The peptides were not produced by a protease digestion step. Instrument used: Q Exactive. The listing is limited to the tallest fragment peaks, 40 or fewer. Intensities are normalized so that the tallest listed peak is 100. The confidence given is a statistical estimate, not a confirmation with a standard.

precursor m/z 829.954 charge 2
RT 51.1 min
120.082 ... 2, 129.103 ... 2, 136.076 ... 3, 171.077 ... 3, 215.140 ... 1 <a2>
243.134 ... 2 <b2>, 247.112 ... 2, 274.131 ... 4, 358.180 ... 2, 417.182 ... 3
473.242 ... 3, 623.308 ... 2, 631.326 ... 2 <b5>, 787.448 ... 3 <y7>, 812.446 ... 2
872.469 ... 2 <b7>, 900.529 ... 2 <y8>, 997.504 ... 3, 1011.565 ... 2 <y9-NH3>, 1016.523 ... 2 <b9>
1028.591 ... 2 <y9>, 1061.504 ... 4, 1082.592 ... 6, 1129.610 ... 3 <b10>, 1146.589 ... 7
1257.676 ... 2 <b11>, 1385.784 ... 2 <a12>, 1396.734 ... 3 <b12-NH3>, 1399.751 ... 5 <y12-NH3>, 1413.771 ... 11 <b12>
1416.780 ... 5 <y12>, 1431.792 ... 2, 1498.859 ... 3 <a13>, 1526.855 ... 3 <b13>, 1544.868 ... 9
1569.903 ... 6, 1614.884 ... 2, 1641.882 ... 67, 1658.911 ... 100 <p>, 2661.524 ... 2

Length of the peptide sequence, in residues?
It contains 14 residues.

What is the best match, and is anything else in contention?
LETMRQLGSLQRLN (99%)

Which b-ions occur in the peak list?
b2, b5, b7, b9, b10, b11, b12 and b13.